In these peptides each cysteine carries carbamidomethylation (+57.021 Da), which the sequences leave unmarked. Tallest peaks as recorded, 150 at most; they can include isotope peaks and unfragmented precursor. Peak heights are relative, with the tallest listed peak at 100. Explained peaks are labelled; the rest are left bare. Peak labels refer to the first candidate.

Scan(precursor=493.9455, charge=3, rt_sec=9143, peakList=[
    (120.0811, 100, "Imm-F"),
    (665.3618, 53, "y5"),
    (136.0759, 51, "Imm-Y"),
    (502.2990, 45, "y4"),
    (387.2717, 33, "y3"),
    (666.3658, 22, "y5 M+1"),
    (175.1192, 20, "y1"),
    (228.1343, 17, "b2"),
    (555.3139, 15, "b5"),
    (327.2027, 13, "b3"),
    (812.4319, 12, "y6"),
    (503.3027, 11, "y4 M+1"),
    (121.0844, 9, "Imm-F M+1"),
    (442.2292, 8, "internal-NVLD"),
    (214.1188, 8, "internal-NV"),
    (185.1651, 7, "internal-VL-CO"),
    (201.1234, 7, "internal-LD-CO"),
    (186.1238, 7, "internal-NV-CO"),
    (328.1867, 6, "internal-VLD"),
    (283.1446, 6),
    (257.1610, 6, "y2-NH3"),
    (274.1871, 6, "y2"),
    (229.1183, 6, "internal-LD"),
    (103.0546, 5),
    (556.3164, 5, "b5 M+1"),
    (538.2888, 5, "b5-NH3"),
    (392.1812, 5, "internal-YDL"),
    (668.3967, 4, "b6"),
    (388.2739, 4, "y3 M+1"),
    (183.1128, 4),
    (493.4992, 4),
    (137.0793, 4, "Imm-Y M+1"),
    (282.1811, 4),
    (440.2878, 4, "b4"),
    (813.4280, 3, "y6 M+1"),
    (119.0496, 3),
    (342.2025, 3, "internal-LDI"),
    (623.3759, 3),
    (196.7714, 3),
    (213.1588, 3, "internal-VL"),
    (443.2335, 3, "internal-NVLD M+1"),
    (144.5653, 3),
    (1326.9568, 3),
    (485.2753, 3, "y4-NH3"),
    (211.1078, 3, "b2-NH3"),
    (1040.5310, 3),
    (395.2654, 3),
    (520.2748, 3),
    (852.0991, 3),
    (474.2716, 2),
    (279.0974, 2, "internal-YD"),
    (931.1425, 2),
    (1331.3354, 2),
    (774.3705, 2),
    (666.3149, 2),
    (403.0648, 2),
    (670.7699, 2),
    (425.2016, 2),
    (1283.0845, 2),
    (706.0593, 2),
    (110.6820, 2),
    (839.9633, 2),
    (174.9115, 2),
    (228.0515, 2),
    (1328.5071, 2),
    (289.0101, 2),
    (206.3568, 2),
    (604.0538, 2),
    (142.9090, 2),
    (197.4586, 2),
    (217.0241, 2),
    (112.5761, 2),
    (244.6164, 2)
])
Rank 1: INVLDIFYDLVR
Match probability: 99%
PTMs: none; Elemental formula: C70H110N16O19; Precursor mass error: +0.9 ppm; Bond coverage: 10 of 11; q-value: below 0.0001; Protein: Ras-related protein Rap-1b (RAP1B, E6ZF63); Protein's organism: Dicentrarchus labrax; Order not fixed by the main ion series: I1-N2

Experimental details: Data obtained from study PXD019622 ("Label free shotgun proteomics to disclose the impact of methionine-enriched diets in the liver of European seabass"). The sample was obtained from Dicentrarchus labrax. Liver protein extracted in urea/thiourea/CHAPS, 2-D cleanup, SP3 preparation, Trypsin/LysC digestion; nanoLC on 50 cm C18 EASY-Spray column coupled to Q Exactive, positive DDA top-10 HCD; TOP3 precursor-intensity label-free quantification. Proteins were subjected to digestion with trypsin. Measurements were performed with Q Exactive as the instrument.